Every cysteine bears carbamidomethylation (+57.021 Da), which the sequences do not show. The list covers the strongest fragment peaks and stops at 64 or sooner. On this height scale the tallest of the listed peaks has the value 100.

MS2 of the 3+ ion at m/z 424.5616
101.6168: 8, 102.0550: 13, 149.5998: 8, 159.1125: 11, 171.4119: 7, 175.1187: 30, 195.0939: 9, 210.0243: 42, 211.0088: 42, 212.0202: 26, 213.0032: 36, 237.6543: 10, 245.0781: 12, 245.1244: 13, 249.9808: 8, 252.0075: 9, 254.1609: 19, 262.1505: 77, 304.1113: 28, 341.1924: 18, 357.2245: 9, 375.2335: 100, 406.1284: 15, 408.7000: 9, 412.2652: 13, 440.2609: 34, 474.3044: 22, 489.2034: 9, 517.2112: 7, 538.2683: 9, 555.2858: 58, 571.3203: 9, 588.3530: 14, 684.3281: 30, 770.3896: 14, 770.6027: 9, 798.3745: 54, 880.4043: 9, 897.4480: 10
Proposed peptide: RPSVDENVISR
ID confidence: 99%
Mods: none | Monoisotopic mass: 1270.6630 Da | Mass error: +0.0 ppm | Intensity explained: 66% | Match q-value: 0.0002 | Measured neutral mass: 1270.663 Da
Fragment ions:
101.6168: 8 n/a, 102.0550: 13 Imm-E, 149.5998: 8 n/a, 159.1125: 11 n/a, 171.4119: 7 n/a, 175.1187: 30 y1, 195.0939: 9 n/a, 210.0243: 42 n/a, 211.0088: 42 n/a, 212.0202: 26 n/a, 213.0032: 36 n/a, 237.6543: 10 y4++, 245.0781: 12 int DE, 245.1244: 13 y2-NH3, 249.9808: 8 n/a, 252.0075: 9 n/a, 254.1609: 19 b2, 262.1505: 77 y2, 304.1113: 28 n/a, 341.1924: 18 b3, 357.2245: 9 y3-H2O, 375.2335: 100 y3, 406.1284: 15 n/a, 408.7000: 9 n/a, 412.2652: 13 a4, 440.2609: 34 b4, 474.3044: 22 y4, 489.2034: 9 n/a, 517.2112: 7 n/a, 538.2683: 9 b5-NH3, 555.2858: 58 b5, 571.3203: 9 y5-NH3, 588.3530: 14 y5, 684.3281: 30 b6, 770.3896: 14 n/a, 770.6027: 9 n/a, 798.3745: 54 b7, 880.4043: 9 b8-NH3, 897.4480: 10 b8

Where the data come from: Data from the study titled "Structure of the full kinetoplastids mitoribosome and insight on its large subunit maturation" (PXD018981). Organisms in this study: Leishmania tarentolae and Trypanosoma cruzi cruzi. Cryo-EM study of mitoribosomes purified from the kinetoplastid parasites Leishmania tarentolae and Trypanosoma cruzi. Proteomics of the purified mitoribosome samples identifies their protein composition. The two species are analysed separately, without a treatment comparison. enzyme=trypsin. Data acquired on Q Exactive.